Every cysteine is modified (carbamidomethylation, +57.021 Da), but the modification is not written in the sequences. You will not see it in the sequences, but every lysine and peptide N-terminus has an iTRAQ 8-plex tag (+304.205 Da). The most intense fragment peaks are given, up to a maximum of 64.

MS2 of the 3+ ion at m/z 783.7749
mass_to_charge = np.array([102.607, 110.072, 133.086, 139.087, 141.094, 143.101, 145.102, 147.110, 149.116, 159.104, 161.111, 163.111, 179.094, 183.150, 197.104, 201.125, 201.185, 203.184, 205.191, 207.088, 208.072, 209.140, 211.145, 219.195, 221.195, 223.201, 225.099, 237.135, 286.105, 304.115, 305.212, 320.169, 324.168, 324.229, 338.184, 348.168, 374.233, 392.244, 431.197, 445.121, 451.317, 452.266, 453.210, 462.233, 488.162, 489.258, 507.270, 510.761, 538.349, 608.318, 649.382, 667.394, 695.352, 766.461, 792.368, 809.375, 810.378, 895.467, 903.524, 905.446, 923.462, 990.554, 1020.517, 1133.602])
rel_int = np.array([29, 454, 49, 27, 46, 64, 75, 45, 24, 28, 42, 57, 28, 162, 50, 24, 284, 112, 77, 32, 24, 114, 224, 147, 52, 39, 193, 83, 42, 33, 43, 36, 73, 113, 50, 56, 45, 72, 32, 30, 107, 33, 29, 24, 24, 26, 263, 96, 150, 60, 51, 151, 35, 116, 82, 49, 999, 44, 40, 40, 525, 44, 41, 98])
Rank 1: SDTSDIPLLLSHVESK
Confidence: confident
Other possibilities: n/a
PTMs: only the fixed ones | Matched intensity: 75% | Backbone bonds with an ion: 14 of 15 | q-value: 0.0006 | Neutral mass: 2348.303 Da | Order not fixed by the main ion series: none
Annotated peaks:
  110.072 imm. H
  183.150 internal IP-CO
  197.104 internal SH-CO
  201.125 internal LS
  207.088 internal SH-H2O
  209.140 internal HV-CO
  211.145 internal IP
  225.099 internal SH
  237.135 internal HV
  286.105 internal DTS-H2O
  304.115 internal DTS
  305.212 whole tag
  320.169 internal LSH-H2O
  324.168 internal SHV
  324.229 internal IPL
  338.184 internal LSH
  392.244 b1
  451.317 y1
  452.266 y5^2+
  453.210 internal SHVE
  489.258 b2-H2O
  507.270 b2
  538.349 y2
  608.318 b3
  649.382 y3-H2O
  667.394 y3
  695.352 b4
  766.461 y4
  792.368 b5-H2O
  810.378 b5
  895.467 a6
  903.524 y5
  905.446 b6-H2O
  923.462 b6
  990.554 y6
  1020.517 b7
  1133.602 b8

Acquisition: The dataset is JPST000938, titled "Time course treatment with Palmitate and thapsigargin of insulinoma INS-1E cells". Taxon: Rattus rattus. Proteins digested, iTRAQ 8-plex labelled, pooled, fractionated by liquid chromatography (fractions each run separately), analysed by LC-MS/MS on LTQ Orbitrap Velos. The sample: material: INS-1E insulinoma cells; strain: INS-1E. Digestion: trypsin. The mass spectrometer used was LTQ Orbitrap Velos, with HCD as the fragmentation method.